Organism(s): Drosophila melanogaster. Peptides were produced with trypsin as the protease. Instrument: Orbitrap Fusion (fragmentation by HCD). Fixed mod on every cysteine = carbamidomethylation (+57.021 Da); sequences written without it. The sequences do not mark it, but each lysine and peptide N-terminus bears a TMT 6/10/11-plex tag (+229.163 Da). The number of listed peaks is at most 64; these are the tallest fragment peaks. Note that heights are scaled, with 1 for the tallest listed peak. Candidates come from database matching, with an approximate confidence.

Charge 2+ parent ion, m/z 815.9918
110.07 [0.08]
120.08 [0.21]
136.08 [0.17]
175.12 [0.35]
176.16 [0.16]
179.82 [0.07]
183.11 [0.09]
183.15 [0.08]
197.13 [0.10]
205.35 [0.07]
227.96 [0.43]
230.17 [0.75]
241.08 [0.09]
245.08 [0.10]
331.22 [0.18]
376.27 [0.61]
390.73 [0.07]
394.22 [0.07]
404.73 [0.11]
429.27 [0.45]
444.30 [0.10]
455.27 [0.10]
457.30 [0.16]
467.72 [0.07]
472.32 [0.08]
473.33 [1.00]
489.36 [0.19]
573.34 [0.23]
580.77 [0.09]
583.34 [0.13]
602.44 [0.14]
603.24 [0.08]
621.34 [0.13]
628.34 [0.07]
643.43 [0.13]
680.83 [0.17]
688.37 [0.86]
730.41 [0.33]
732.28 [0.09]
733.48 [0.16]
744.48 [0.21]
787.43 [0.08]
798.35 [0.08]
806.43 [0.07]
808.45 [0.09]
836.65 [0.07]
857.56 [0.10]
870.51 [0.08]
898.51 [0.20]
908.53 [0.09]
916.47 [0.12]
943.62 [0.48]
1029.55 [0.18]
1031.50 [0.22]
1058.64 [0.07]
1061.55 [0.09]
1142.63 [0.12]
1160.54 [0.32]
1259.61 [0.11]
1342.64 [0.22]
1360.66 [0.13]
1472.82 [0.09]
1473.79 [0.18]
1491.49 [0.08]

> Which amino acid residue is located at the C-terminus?
Lysine, written K.

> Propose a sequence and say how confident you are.
TLEDPLMLIK
Match confidence: 0.90

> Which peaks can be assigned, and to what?
- y1+, 376.27
- y2+, 489.36
- y3+, 602.44
- y4+, 733.48
- y6+, 943.62
- y7+, 1058.64
- b1+, 331.22
- b2+, 444.30
- b3+, 573.34
- b4+, 688.37
- b6+, 898.51
- b7+, 1029.55
- b8+, 1142.63
- a6+, 870.51
- int PLML, 455.27
- intact tag, 230.17

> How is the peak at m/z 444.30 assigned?
m/z 444.30 is due to b2+, that is, the first 2 residues (TL), charge 1+.

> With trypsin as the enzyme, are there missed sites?
None present.